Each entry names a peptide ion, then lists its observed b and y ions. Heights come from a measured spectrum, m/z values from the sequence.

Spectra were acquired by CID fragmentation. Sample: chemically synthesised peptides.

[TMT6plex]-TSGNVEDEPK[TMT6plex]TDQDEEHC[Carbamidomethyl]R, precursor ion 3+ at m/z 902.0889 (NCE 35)
* m/z: 331.218 | I: 0.026 | label: b1
* m/z: 335.150 | I: 0.026 | label: y2
* m/z: 472.209 | I: 0.104 | label: y3
* m/z: 487.193 | I: 0.026 | label: y7^2
* m/z: 544.707 | I: 0.039 | label: y8^2
* m/z: 589.314 | I: 0.065 | label: b4
* m/z: 595.231 | I: 0.026 | label: y9^2
* m/z: 601.251 | I: 0.091 | label: y4
* m/z: 688.383 | I: 0.117 | label: b5
* m/z: 730.294 | I: 0.455 | label: y5
* m/z: 758.406 | I: 0.130 | label: b10^2
* m/z: 773.859 | I: 0.065 | label: y10^2
* m/z: 808.930 | I: 0.065 | label: b11^2
* m/z: 817.425 | I: 0.208 | label: b6
* m/z: 822.386 | I: 0.610 | label: y11^2
* m/z: 845.321 | I: 0.078 | label: y6
* m/z: 866.444 | I: 1.000 | label: b12^2
* m/z: 886.907 | I: 0.597 | label: y12^2
* m/z: 930.473 | I: 0.039 | label: b13^2
* m/z: 932.452 | I: 0.520 | label: b7
* m/z: 944.421 | I: 0.052 | label: y13^2
* m/z: 973.379 | I: 0.286 | label: y7
* m/z: 987.986 | I: 0.559 | label: b14^2
* m/z: 1008.942 | I: 0.026 | label: y14^2
* m/z: 1052.508 | I: 0.052 | label: b15^2
* m/z: 1058.476 | I: 0.026 | label: y15^2
* m/z: 1061.495 | I: 0.208 | label: b8
* m/z: 1088.406 | I: 0.052 | label: y8
* m/z: 1115.498 | I: 0.013 | label: y16^2
* m/z: 1117.029 | I: 0.182 | label: b16^2
* m/z: 1144.008 | I: 0.026 | label: y17^2
* m/z: 1185.558 | I: 0.039 | label: b17^2
* m/z: 1187.524 | I: 0.091 | label: y18^2
* m/z: 1265.574 | I: 0.078 | label: b18^2
* m/z: 1515.806 | I: 0.013 | label: b10
* m/z: 1643.765 | I: 0.039 | label: y11
* m/z: 1772.807 | I: 0.026 | label: y12

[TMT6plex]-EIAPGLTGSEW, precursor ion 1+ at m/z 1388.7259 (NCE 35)
* m/z: 472.297 | I: 0.210 | label: b2
* m/z: 543.334 | I: 0.510 | label: b3
* m/z: 579.241 | I: 0.040 | label: y5
* m/z: 640.387 | I: 0.030 | label: b4
* m/z: 692.325 | I: 0.010 | label: y6
* m/z: 697.408 | I: 0.130 | label: b5
* m/z: 810.492 | I: 0.280 | label: b6
* m/z: 846.399 | I: 1.000 | label: y8
* m/z: 911.540 | I: 0.230 | label: b7
* m/z: 917.436 | I: 0.240 | label: y9
* m/z: 968.561 | I: 0.100 | label: b8
* m/z: 1030.520 | I: 0.030 | label: y10
* m/z: 1055.593 | I: 0.220 | label: b9
* m/z: 1184.636 | I: 0.820 | label: b10

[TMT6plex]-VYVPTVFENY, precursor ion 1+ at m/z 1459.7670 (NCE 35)
* m/z: 492.302 | I: 0.410 | label: b2
* m/z: 572.235 | I: 0.020 | label: y4
* m/z: 591.370 | I: 1.000 | label: b3
* m/z: 671.304 | I: 0.030 | label: y5
* m/z: 688.423 | I: 0.060 | label: b4
* m/z: 789.471 | I: 0.230 | label: b5
* m/z: 869.404 | I: 0.450 | label: y7
* m/z: 888.539 | I: 0.560 | label: b6
* m/z: 968.472 | I: 0.130 | label: y8
* m/z: 1035.608 | I: 0.380 | label: b7
* m/z: 1131.536 | I: 0.120 | label: y9
* m/z: 1164.650 | I: 0.620 | label: b8
* m/z: 1278.693 | I: 0.810 | label: b9

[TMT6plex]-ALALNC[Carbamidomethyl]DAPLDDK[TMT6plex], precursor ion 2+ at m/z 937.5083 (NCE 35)
* m/z: 301.207 | I: 0.090 | label: b1
* m/z: 376.276 | I: 0.360 | label: y1
* m/z: 414.291 | I: 0.180 | label: b2
* m/z: 485.328 | I: 0.260 | label: b3
* m/z: 491.303 | I: 0.270 | label: y2
* m/z: 598.413 | I: 0.180 | label: b4
* m/z: 606.330 | I: 0.080 | label: y3
* m/z: 712.456 | I: 0.150 | label: b5
* m/z: 719.414 | I: 0.030 | label: y4
* m/z: 816.466 | I: 0.450 | label: y5
* m/z: 872.486 | I: 0.080 | label: b6
* m/z: 887.504 | I: 0.910 | label: y6
* m/z: 987.513 | I: 1.000 | label: b7
* m/z: 1002.531 | I: 0.120 | label: y7
* m/z: 1058.550 | I: 0.350 | label: b8
* m/z: 1155.603 | I: 0.010 | label: b9
* m/z: 1162.561 | I: 0.130 | label: y8
* m/z: 1268.687 | I: 0.060 | label: b10
* m/z: 1276.604 | I: 0.240 | label: y9
* m/z: 1383.714 | I: 0.360 | label: b11
* m/z: 1389.688 | I: 0.130 | label: y10
* m/z: 1460.725 | I: 0.130 | label: y11
* m/z: 1498.741 | I: 0.320 | label: b12
* m/z: 1573.809 | I: 0.060 | label: y12

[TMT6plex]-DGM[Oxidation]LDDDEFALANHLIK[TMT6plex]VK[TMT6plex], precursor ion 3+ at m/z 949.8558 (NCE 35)
* m/z: 345.197 | I: 0.200 | label: b1
* m/z: 376.276 | I: 0.600 | label: y1
* m/z: 475.344 | I: 0.400 | label: y2
* m/z: 529.889 | I: 0.200 | label: y5^2
* m/z: 598.418 | I: 0.600 | label: y6^2
* m/z: 655.440 | I: 0.400 | label: y7^2
* m/z: 690.958 | I: 0.400 | label: y8^2
* m/z: 747.500 | I: 0.200 | label: y9^2
* m/z: 777.365 | I: 0.400 | label: b5
* m/z: 783.019 | I: 0.200 | label: y10^2
* m/z: 832.602 | I: 1.000 | label: y3
* m/z: 856.553 | I: 0.400 | label: y11^2
* m/z: 892.392 | I: 0.400 | label: b6
* m/z: 895.399 | I: 0.400 | label: b14^2
* m/z: 921.074 | I: 1.000 | label: y12^2
* m/z: 978.588 | I: 0.800 | label: y13^2
* m/z: 1007.419 | I: 0.200 | label: b7
* m/z: 1008.483 | I: 0.400 | label: b16^2
* m/z: 1036.101 | I: 1.000 | label: y14^2
* m/z: 1058.770 | I: 0.600 | label: y5
* m/z: 1093.615 | I: 0.200 | label: y15^2
* m/z: 1136.462 | I: 0.400 | label: b8
* m/z: 1187.112 | I: 0.600 | label: b17^2
* m/z: 1195.829 | I: 0.200 | label: y6
* m/z: 1236.646 | I: 0.400 | label: b18^2
* m/z: 1252.185 | I: 0.400 | label: y18^2
* m/z: 1309.872 | I: 0.200 | label: y7

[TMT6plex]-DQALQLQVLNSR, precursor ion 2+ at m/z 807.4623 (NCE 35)
* m/z: 262.151 | I: 0.040 | label: y2
* m/z: 345.197 | I: 0.610 | label: b1
* m/z: 358.706 | I: 0.020 | label: y6^2
* m/z: 376.194 | I: 0.200 | label: y3
* m/z: 473.256 | I: 0.460 | label: b2
* m/z: 489.278 | I: 0.280 | label: y4
* m/z: 535.819 | I: 0.020 | label: y9^2
* m/z: 544.293 | I: 0.660 | label: b3
* m/z: 571.338 | I: 0.040 | label: y10^2
* m/z: 588.346 | I: 0.260 | label: y5
* m/z: 635.367 | I: 0.020 | label: y11^2
* m/z: 657.377 | I: 0.550 | label: b4
* m/z: 716.405 | I: 0.370 | label: y6
* m/z: 785.435 | I: 1.000 | label: b5
* m/z: 829.489 | I: 0.420 | label: y7
* m/z: 898.520 | I: 0.460 | label: b6
* m/z: 957.548 | I: 0.630 | label: y8
* m/z: 1026.578 | I: 0.490 | label: b7
* m/z: 1070.632 | I: 0.540 | label: y9
* m/z: 1125.646 | I: 0.520 | label: b8
* m/z: 1141.669 | I: 0.460 | label: y10
* m/z: 1238.731 | I: 0.430 | label: b9
* m/z: 1269.727 | I: 0.560 | label: y11
* m/z: 1352.774 | I: 0.090 | label: b10
* m/z: 1439.806 | I: 0.130 | label: b11

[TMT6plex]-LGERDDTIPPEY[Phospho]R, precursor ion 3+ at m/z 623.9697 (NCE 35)
* m/z: 322.626 | I: 0.010 | label: y4^2
* m/z: 343.254 | I: 0.030 | label: b1
* m/z: 371.152 | I: 0.070 | label: y5^2
* m/z: 400.276 | I: 0.010 | label: b2
* m/z: 400.727 | I: 0.130 | label: b5^2
* m/z: 418.149 | I: 0.200 | label: y2
* m/z: 427.694 | I: 0.010 | label: y6^2
* m/z: 458.240 | I: 0.560 | label: b6^2
* m/z: 478.218 | I: 0.020 | label: y7^2
* m/z: 508.764 | I: 0.170 | label: b7^2
* m/z: 529.318 | I: 0.160 | label: b3
* m/z: 535.731 | I: 0.020 | label: y8^2
* m/z: 547.191 | I: 0.030 | label: y3
* m/z: 565.306 | I: 1.000 | label: b8^2
* m/z: 613.833 | I: 0.080 | label: b9^2
* m/z: 644.244 | I: 0.060 | label: y4
* m/z: 662.359 | I: 0.050 | label: b10^2
* m/z: 671.295 | I: 0.040 | label: y10^2
* m/z: 685.419 | I: 0.020 | label: b4
* m/z: 726.880 | I: 0.350 | label: b11^2
* m/z: 735.817 | I: 0.020 | label: y11^2
* m/z: 741.297 | I: 0.740 | label: y5
* m/z: 764.327 | I: 0.020 | label: y12^2
* m/z: 800.446 | I: 0.020 | label: b5
* m/z: 848.395 | I: 0.040 | label: b12^2
* m/z: 854.381 | I: 0.080 | label: y6
* m/z: 915.473 | I: 0.020 | label: b6
* m/z: 955.428 | I: 0.130 | label: y7
* m/z: 1016.521 | I: 0.020 | label: b7
* m/z: 1070.455 | I: 0.020 | label: y8
* m/z: 1129.605 | I: 0.030 | label: b8

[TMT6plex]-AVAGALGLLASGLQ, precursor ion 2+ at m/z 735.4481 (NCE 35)
* m/z: 260.160 | I: 0.079 | label: y2
* m/z: 301.207 | I: 0.079 | label: b1
* m/z: 317.182 | I: 0.105 | label: y3
* m/z: 400.276 | I: 0.079 | label: b2
* m/z: 404.214 | I: 0.290 | label: y4
* m/z: 471.313 | I: 0.105 | label: b3
* m/z: 475.251 | I: 0.500 | label: y5
* m/z: 528.334 | I: 0.421 | label: b4
* m/z: 588.335 | I: 0.579 | label: y6
* m/z: 599.371 | I: 0.184 | label: b5
* m/z: 701.419 | I: 0.105 | label: y7
* m/z: 712.456 | I: 0.369 | label: b6
* m/z: 758.441 | I: 0.211 | label: y8
* m/z: 769.477 | I: 0.132 | label: b7
* m/z: 871.525 | I: 0.132 | label: y9
* m/z: 882.561 | I: 0.763 | label: b8
* m/z: 942.562 | I: 0.026 | label: y10
* m/z: 995.645 | I: 1.000 | label: b9
* m/z: 999.583 | I: 0.079 | label: y11
* m/z: 1066.682 | I: 0.658 | label: b10
* m/z: 1070.620 | I: 0.079 | label: y12
* m/z: 1153.714 | I: 0.369 | label: b11
* m/z: 1169.689 | I: 0.026 | label: y13
* m/z: 1210.736 | I: 0.184 | label: b12
* m/z: 1323.820 | I: 0.369 | label: b13

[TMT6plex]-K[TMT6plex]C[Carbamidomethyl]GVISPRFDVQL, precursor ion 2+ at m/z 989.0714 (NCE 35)
* m/z: 359.229 | I: 0.010 | label: y3
* m/z: 552.336 | I: 0.030 | label: b6^2
* m/z: 587.428 | I: 0.130 | label: b1
* m/z: 600.862 | I: 0.010 | label: b7^2
* m/z: 615.846 | I: 0.020 | label: y11^2
* m/z: 678.913 | I: 0.090 | label: b8^2
* m/z: 747.459 | I: 0.030 | label: b2
* m/z: 752.447 | I: 0.060 | label: b9^2
* m/z: 777.425 | I: 0.010 | label: y6
* m/z: 804.480 | I: 0.060 | label: b3
* m/z: 809.961 | I: 1.000 | label: b10^2
* m/z: 859.495 | I: 0.200 | label: b11^2
* m/z: 874.478 | I: 0.350 | label: y7
* m/z: 903.549 | I: 0.190 | label: b4
* m/z: 923.524 | I: 0.500 | label: b12^2
* m/z: 961.510 | I: 0.180 | label: y8
* m/z: 1016.633 | I: 0.160 | label: b5
* m/z: 1074.594 | I: 0.090 | label: y9
* m/z: 1103.665 | I: 0.130 | label: b6
* m/z: 1173.663 | I: 0.020 | label: y10
* m/z: 1230.684 | I: 0.070 | label: y11
* m/z: 1390.715 | I: 0.140 | label: y12
* m/z: 1618.914 | I: 0.010 | label: b10

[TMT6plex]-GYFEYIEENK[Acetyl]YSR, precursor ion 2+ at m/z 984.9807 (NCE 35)
* m/z: 287.192 | I: 0.090 | label: b1
* m/z: 419.706 | I: 0.030 | label: y6^2
* m/z: 425.214 | I: 0.020 | label: y3
* m/z: 450.255 | I: 0.310 | label: b2
* m/z: 595.320 | I: 0.110 | label: y4
* m/z: 597.323 | I: 0.260 | label: b3
* m/z: 709.363 | I: 0.300 | label: y5
* m/z: 726.366 | I: 1.000 | label: b4
* m/z: 772.877 | I: 0.560 | label: b10^2
* m/z: 838.405 | I: 0.370 | label: y6
* m/z: 854.409 | I: 0.020 | label: b11^2
* m/z: 889.429 | I: 0.630 | label: b5
* m/z: 967.448 | I: 0.500 | label: y7
* m/z: 1002.513 | I: 0.360 | label: b6
* m/z: 1080.532 | I: 0.190 | label: y8
* m/z: 1131.556 | I: 0.260 | label: b7
* m/z: 1243.595 | I: 0.280 | label: y9
* m/z: 1260.599 | I: 0.210 | label: b8
* m/z: 1372.638 | I: 0.060 | label: y10
* m/z: 1374.641 | I: 0.290 | label: b9
* m/z: 1519.706 | I: 0.100 | label: y11
* m/z: 1544.747 | I: 0.080 | label: b10
* m/z: 1707.810 | I: 0.020 | label: b11
* m/z: 1794.842 | I: 0.030 | label: b12